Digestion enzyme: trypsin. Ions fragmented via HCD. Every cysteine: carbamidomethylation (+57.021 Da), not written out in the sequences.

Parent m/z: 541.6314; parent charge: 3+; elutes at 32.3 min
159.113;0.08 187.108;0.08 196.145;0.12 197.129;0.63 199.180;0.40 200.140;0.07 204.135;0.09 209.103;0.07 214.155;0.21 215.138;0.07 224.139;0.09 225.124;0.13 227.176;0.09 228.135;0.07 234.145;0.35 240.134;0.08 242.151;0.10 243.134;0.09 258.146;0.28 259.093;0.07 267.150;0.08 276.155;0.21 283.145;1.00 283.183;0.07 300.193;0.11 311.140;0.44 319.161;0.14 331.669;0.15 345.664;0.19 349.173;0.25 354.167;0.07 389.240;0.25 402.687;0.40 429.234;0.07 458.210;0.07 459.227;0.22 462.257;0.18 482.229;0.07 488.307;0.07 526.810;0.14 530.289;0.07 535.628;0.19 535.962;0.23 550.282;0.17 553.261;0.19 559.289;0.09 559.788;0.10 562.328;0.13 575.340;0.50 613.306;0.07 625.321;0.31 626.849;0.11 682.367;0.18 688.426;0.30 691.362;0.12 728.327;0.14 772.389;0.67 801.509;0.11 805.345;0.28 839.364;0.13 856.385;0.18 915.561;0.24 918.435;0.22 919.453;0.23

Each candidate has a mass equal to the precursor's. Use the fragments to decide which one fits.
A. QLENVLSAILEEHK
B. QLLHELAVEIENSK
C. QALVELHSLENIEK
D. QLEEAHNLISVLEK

D, namely QLEEAHNLISVLEK. b and y ions with a match: 3 for A, 3 for B, 2 for C and 12 for D.

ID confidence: 99%
Peak identities: 159.113 int(SV-CO) | 187.108 int(SV) | 199.180 int(LI-CO) | 200.140 int(NL-CO) | 209.103 int(AH) | 214.155 a2 | 215.138 int(LE-CO) | 224.139 b2-H2O | 225.124 b2-NH3 | 227.176 int(LI) | 228.135 int(NL) | 242.151 b2 | 243.134 int(LE) | 258.146 y2-H2O | 259.093 int(EE) | 276.155 y2 | 300.193 int(ISV) | 345.664 b6-H2O^2 | 354.167 b3-NH3 | 389.240 y3 | 402.687 b7-H2O^2 | 429.234 int(SVLE) | 459.227 b8-H2O^2 | 482.229 b4-H2O | 488.307 y4 | 526.810 y9^2 | 535.628 precursor-H2O^3 | 535.962 precursor-NH3^3 | 553.261 b5-H2O | 559.289 b10-H2O^2 | 559.788 b10-H2O^2 isotope | 562.328 y10^2 | 575.340 y5 | 626.849 y11^2 | 682.367 y12-H2O^2 | 688.426 y6 | 691.362 y12^2 | 801.509 y7 | 805.345 b7-NH3 | 915.561 y8 | 918.435 b8-NH3
Likely interfering peptide: YFFYIDSK (2+, m/z 541.77): 234.145 y2 | 311.140 b2 | 349.173 y3 | 458.210 b3 | 462.257 y4 | 625.321 y5 | 772.389 y6 | 919.453 y7